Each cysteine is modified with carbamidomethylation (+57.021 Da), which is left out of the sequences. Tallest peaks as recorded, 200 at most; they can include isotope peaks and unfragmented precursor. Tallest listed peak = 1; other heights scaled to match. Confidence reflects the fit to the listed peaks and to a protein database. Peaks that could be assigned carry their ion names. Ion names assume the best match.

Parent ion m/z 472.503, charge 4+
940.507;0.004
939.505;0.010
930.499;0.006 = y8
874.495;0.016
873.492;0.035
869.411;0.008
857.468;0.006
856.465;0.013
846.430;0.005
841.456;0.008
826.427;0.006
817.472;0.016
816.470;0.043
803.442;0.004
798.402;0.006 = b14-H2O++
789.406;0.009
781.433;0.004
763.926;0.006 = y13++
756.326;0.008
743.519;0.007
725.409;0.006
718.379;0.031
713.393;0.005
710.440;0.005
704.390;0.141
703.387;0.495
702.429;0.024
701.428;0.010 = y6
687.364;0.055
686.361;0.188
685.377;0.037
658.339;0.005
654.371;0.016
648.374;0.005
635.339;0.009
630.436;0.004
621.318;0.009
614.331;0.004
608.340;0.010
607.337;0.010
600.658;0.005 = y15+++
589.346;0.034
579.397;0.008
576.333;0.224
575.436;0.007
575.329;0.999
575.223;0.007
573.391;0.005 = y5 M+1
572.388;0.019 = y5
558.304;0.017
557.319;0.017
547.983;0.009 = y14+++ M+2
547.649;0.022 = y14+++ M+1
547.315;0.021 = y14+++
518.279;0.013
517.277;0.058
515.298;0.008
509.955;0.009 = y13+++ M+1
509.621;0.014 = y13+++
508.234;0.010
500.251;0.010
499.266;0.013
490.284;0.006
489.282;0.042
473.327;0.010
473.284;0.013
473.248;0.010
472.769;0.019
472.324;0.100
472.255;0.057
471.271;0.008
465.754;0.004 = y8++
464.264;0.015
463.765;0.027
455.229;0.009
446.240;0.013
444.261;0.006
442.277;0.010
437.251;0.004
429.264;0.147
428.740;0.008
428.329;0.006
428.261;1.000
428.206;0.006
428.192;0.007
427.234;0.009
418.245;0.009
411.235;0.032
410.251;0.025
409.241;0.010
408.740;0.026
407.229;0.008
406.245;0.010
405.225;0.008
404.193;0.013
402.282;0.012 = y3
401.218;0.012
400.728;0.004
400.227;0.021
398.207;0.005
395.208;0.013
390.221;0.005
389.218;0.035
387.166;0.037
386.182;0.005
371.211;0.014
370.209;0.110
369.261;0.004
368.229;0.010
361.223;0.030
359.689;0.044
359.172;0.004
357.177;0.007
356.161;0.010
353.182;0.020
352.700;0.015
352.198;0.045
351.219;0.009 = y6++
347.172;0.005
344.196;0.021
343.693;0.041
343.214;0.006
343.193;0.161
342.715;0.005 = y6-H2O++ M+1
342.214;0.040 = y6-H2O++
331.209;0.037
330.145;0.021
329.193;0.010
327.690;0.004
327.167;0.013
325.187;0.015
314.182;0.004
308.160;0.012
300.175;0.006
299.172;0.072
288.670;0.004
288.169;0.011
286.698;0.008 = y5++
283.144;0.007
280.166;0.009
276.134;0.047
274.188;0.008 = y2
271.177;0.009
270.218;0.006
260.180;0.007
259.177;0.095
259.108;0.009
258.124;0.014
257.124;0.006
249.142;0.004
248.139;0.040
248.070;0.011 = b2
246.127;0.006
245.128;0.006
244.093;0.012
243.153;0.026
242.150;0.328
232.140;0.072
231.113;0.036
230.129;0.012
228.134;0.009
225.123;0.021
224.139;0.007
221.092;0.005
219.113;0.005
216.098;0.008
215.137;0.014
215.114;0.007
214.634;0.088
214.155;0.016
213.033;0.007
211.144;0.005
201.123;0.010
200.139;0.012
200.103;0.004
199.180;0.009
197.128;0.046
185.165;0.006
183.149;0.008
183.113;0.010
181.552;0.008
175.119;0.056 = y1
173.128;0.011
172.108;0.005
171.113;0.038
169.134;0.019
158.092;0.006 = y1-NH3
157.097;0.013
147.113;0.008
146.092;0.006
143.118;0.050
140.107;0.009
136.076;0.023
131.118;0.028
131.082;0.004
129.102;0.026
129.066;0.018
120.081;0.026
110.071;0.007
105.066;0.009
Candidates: {"SCLVRPLMNDEGLKVR": 0.90}
PTMs: only the fixed ones | Formula: C79H139N25O24S2 | Explained intensity: 4% | Backbone bonds with an ion: 9 of 15 | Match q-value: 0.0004 | Protein: Aldehyde dehydrogenase, dimeric NADP-preferring (ALDH3A1, P30838) | Measured neutral mass: 1885.983 Da | Stretches of unproven order: V4-M8, N9-D10, G12-L13

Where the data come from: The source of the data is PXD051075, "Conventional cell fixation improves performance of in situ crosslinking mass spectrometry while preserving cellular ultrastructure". Organisms in this study: Escherichia coli and Homo sapiens. The study tests whether pre-fixing cells with 4% formaldehyde, optionally followed by Triton X-100 permeabilization, preserves cell structure and improves in situ protein labeling and crosslinking for crosslinking mass spectrometry. These runs are monovalent NHS-ester labeling experiments in A549 lung carcinoma cells, comparing live cells with formaldehyde-fixed and fixed plus permeabilized cells, to measure the percent of the proteome labeled. Conditions of this sample: strain: A549; material: cells; treatment: no fixation; dose: 1 mM labeling reagent; time: 30 min labeling; medium: Ham's F-12K with 10% FBS. Proteins were subjected to digestion with trypsin. The instrument was Orbitrap Eclipse, and the fragmentation method was HCD.